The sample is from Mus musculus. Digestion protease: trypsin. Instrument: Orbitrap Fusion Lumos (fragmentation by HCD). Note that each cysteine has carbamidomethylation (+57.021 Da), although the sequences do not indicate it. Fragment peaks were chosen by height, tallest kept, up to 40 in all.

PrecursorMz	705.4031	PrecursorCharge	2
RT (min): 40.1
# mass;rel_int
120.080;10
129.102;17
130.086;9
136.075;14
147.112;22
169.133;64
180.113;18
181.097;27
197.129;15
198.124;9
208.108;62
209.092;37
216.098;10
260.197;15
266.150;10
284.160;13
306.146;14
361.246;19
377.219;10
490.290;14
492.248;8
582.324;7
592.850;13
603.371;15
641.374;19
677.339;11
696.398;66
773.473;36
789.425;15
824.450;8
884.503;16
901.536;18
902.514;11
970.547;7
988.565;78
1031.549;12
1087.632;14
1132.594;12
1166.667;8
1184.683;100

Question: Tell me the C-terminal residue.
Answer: That is lysine (K).

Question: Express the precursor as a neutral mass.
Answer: 1408.792 Da. Working: subtract the proton mass 1.00728 from the m/z, then multiply by 2.

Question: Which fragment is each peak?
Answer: 147.112 -> y1, 260.197 -> y2, 361.246 -> y3, 490.290 -> y4, 603.371 -> y5, 773.473 -> y7, 901.536 -> y8, 988.565 -> y9, 1087.632 -> y10, 1184.683 -> y11, 592.850 -> y11^2+, 641.374 -> y12^2+, 129.102 -> y1-18, 130.086 -> y1-17, 884.503 -> y8-17, 970.547 -> y9-18, 1166.667 -> y11-18, 208.108 -> b2-18, 209.092 -> b2-17, 306.146 -> b3-17, 492.248 -> b5-17, 789.425 -> b8-18, 902.514 -> b9-18, 1031.549 -> b10-18, 1132.594 -> b11-18, 198.124 -> a2, 696.398 -> p-18^2+, 169.133 -> int PV-28, 197.129 -> int PV, 216.098 -> int SQ, 266.150 -> int PVS-18, 284.160 -> int PVS, 582.324 -> int PVSQGL

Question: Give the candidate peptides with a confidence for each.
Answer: QPPVSQGLLETLK
Reliability: secure, 99%

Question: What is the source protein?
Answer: Sulfate anion transporter 1 (Slc26a1, P58735), residues 20 to 32.

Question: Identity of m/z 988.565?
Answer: At m/z 988.565 the ion is y9, which denotes the last 9 residues (SQGLLETLK), charge 1+.

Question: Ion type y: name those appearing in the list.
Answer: y1, y2, y3, y4, y5, y7, y8, y9, y10, y11 and y12.

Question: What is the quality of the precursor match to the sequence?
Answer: Error in ppm: -0.7 (calculated m/z 705.4036).